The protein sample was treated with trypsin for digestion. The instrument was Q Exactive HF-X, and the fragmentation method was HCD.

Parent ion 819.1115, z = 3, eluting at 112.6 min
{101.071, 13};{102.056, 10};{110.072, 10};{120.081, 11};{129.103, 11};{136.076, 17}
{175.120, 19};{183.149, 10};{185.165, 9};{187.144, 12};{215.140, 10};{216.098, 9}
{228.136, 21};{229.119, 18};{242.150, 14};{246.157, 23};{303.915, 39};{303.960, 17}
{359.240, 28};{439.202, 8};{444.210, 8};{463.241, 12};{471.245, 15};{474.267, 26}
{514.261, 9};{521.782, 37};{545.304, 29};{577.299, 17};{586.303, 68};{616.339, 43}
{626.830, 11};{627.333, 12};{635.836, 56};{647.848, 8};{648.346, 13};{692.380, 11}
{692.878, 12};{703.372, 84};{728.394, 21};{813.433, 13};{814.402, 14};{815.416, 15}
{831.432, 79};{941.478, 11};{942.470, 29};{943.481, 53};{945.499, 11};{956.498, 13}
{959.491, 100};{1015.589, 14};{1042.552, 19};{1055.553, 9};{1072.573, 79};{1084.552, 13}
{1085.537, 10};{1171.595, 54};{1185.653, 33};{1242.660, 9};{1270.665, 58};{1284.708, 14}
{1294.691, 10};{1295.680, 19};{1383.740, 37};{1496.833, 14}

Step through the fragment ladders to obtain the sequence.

The neutral mass calculated from the precursor m/z 819.1115 and charge 3+ is 2454.313 Da.

y ions in order from the C-terminus, measured from water plus a proton (19.018):
y1 175.120: +156.102 = R
y2 246.157: +71.037 = A
y3 359.240: +113.083 = L/I
y4 474.267: +115.027 = D
y5 545.304: +71.037 = A
y6 616.339: +71.035 = A
y7 703.372: +87.033 = S
y8 831.432: +128.060 = Q
y9 959.491: +128.059 = Q
y10 1072.573: +113.082 = L/I
y11 1185.653: +113.080 = L/I
Spacing between the final y ion and MH+: 1269.67 = an open gap

b ladder from the N-terminus, baseline proton = 1.007:
b(n) 514.261: +513.254 = an open gap
b(n) 728.394: +214.133 = a gap that may be L/I + T (this step gives no order)
b(n) 943.481: +215.087 = a gap that may be N + T, or Q + S (this step gives no order)
b(n) 1042.552: +99.071 = V
b(n) 1171.595: +129.043 = E
b(n) 1270.665: +99.070 = V
b(n) 1383.740: +113.075 = L/I
b(n) 1496.833: +113.093 = L/I

Reading, N- to C-terminus: (513.254 Da)(214.133 Da)(215.087 Da)VEVLLQQSAADLAR (unresolved stretches are given as masses). Any L could be I.

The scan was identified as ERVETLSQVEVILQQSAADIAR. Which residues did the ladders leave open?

ERVE weighs 513.255, for the gap of 513.254.
TL weighs 214.132, for the gap of 214.133.
SQ weighs 215.091, for the gap of 215.087.
The whole peptide comes to 2454.308 Da, against 2454.313 measured.

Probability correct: 0.99
Labelled peaks: imm(Q) 101.071 | a1 102.056 | y1 175.120 | int. TL-CO 187.144 | int. TL 215.140 | int. SQ 216.098 | int. QV 228.136 | int. VE 229.119 | int. LQ 242.150 | y2 246.157 | y3 359.240 | int. SQVE 444.210 | b8-H2O^2 463.241 | y9-H2O^2 471.245 | y4 474.267 | b4 514.261 | b9^2 521.782 | y5 545.304 | b10-H2O^2 577.299 | b10^2 586.303 | y6 616.339 | b11-H2O^2 626.830 | b11-H2O^2 M+1 627.333 | b11^2 635.836 | b12^2 692.380 | b12^2 M+1 692.878 | y7 703.372 | b6 728.394 | p-NH3^3 813.433 | y8-NH3 814.402 | y8 831.432 | y9-H2O 941.478 | y9-NH3 942.470 | b8 943.481 | y9 959.491 | b9 1042.552 | y10-NH3 1055.553 | y10 1072.573 | b10 1171.595 | y11 1185.653 | b11 1270.665 | b12 1383.740 | b13 1496.833